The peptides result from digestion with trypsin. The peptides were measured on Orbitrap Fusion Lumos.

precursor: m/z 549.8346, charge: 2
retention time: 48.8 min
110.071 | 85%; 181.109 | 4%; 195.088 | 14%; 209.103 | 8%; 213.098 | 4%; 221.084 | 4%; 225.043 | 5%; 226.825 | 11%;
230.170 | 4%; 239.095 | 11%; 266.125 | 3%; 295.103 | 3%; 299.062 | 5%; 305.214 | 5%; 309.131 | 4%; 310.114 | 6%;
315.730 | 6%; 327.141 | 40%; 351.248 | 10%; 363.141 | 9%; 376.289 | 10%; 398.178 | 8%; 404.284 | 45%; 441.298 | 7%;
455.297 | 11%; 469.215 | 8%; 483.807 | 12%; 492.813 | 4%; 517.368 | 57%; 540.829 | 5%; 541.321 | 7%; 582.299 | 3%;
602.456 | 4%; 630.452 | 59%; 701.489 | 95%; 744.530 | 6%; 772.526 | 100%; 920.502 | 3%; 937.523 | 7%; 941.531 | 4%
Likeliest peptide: [TMTpro]-VIIAAHGN
Assignment confidence: 0.99
Modified residues: a TMTpro tag on the N-terminus; Molecular formula: C43[13C]7H84N12[15N]2O13; Calculated mass: 1097.6518 Da; Explained intensity: 86%; Backbone bonds with an ion: 7 of 7; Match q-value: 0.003; Residues whose order the peaks leave open: none
Interpreted peaks: b5 (772.53), b4 (701.49), H immonium (110.07), b3 (630.45), b2 (517.37), b1 (404.28), y3 (327.14), internal-HG (195.09), b7 2+ (483.81), b6 2+ (455.30), a1 (376.29), internal-AH (209.10), y4 (398.18), y5 (469.22), precursor-NH3 2+ (541.32), a5 (744.53), y3-NH3 (310.11), precursor-H2O 2+ (540.83), tag ion (305.21), internal-AH-CO (181.11), y3-H2O (309.13), a3 (602.46), y6 (582.30), internal-AHG (266.13)